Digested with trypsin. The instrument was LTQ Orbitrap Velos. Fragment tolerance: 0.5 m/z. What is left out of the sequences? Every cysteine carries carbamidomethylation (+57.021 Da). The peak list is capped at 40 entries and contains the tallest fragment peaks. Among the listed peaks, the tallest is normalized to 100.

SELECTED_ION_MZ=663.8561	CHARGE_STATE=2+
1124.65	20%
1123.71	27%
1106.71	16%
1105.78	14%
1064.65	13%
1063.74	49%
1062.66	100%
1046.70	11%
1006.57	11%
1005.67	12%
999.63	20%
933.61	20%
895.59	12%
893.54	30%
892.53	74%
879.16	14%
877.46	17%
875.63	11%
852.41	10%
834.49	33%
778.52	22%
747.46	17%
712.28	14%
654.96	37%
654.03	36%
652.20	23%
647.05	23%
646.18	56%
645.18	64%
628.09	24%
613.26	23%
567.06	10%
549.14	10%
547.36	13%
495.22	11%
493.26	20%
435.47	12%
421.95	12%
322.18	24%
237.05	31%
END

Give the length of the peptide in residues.
Residues: 12.

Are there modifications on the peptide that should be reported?
No modification to report.

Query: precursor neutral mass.
1325.698 Da = 2 × (m/z − 1.00728).

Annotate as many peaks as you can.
[(237.05, "a2"), (322.18, "b3"), (654.96, "parent-H2O++"), (747.46, "b7-NH3"), (778.52, "y7"), (892.53, "y8"), (893.54, "y8 isotope"), (1005.67, "y9"), (1062.66, "y10"), (1063.74, "y10 isotope"), (1106.71, "b10-NH3"), (1123.71, "b10"), (1124.65, "b10 isotope")]

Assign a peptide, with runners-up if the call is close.
TYGINSQFLVGK (0.99)

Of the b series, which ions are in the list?
b3 and b10.